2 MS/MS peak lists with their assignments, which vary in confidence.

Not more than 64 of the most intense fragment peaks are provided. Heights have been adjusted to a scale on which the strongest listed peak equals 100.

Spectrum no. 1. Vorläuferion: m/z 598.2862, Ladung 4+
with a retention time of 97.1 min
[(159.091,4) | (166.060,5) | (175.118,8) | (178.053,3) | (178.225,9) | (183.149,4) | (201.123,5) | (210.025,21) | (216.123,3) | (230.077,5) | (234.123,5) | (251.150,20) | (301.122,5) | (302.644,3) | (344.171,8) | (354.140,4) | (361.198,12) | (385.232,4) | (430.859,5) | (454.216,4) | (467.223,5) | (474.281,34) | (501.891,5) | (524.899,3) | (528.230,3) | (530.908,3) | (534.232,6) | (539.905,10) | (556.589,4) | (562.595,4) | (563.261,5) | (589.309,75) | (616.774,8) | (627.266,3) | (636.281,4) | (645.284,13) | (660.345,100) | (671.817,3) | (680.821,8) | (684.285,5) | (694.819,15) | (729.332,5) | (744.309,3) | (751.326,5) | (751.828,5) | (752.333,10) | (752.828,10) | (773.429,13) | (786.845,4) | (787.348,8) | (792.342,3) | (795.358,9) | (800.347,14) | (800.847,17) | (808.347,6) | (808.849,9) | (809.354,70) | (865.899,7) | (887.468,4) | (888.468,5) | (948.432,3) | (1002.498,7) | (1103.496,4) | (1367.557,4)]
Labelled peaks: 175.118 (y1); 361.198 (y2); 474.281 (y3); 589.309 (y4); 660.345 (y5); 773.429 (y6); 887.468 (y7); 1002.498 (y8); 251.150 (b2); 467.223 (b4); 302.644 (b5 2+); 1103.496 (b10); 616.774 (b11 2+); 645.284 (b12 2+); 694.819 (b13 2+); 752.333 (b14 2+); 501.891 (b14 3+); 809.354 (b15 2+); 539.905 (b15 3+); 865.899 (b16 2+); 344.171 (y2-NH3); 948.432 (b9-H2O); 636.281 (b12-H2O 2+); 800.347 (b15-H2O 2+); 800.847 (b15-NH3 2+); 230.077 (internal-N[+0.9840]N); 354.140 (internal-HTD); 159.091 (imm W); 752.828 (b14 2+ isotope)
Peptide call: IHTDHGGFTHEGVN[+0.9840]NIADIWR
Assignment confidence: 65%
Also possible: IHTDHGGFTHEGVNN[+0.9840]IADIWR (confidence 30%)

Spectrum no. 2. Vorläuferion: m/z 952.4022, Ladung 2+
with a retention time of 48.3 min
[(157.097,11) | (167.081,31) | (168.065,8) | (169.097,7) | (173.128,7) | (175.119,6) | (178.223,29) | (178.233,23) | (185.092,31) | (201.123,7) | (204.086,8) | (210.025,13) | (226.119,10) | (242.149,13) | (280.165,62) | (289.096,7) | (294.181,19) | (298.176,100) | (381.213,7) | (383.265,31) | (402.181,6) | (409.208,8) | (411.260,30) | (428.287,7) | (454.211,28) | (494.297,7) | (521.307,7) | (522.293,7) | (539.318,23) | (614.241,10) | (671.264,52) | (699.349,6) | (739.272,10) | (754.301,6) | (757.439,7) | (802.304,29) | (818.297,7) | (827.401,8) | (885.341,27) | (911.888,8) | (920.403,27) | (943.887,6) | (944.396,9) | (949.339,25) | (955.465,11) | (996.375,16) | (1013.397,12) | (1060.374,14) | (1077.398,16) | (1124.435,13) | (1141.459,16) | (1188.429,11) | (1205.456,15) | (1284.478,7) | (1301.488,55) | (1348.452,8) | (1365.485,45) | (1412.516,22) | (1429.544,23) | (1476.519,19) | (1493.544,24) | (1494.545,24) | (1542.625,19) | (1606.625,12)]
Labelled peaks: 294.181 (y2); 454.211 (y3); 614.241 (y4); 671.264 (y5); 802.304 (y6); 949.339 (y7); 1077.398 (y8); 1205.456 (y9); 1365.485 (y10); 1493.544 (y11); 1606.625 (y12); 185.092 (b2); 298.176 (b3); 411.260 (b4); 539.318 (b5); 699.349 (b6); 827.401 (b7); 955.465 (b8); 885.341 (y7-CH4SO); 1013.397 (y8-CH4SO); 1060.374 (y8-NH3); 1141.459 (y9-CH4SO); 1188.429 (y9-NH3); 1301.488 (y10-CH4SO); 1348.452 (y10-NH3); 1429.544 (y11-CH4SO); 1476.519 (y11-NH3); 1542.625 (y12-CH4SO); 167.081 (b2-H2O); 280.165 (b3-H2O); 521.307 (b5-H2O); 522.293 (b5-NH3); 157.097 (a2); 383.265 (a4); 920.403 (p-CH4SO 2+); 943.887 (p-NH3 2+); 173.128 (internal-SL-CO); 201.123 (internal-SL); 242.149 (internal-LQ); 289.096 (internal-QC[+57.0215]); 402.181 (internal-LQC[+57.0215]); 944.396 (p-NH3 2+ isotope); 1494.545 (y11 isotope)
Peptide call: PSLLQC[+57.0215]QQM[+15.9949]MGC[+57.0215]C[+57.0215]FK
Assignment confidence: 50%
Also possible: PSLLQC[+57.0215]QQMM[+15.9949]GC[+57.0215]C[+57.0215]FK (confidence 50%)

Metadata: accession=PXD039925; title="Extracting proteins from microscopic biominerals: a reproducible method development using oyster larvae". The sample was sourced from Magallana hongkongensis. Method development for extracting proteins from microscopic biominerals, using the larval shells of the Hong Kong oyster. Shell proteins were extracted and analysed by bottom-up proteomics to establish a reproducible workflow. Sample conditions: material: larval shell; time: larva. Proteolytic enzyme: trypsin. Mass spectrometer Orbitrap Fusion Lumos, fragmentation HCD.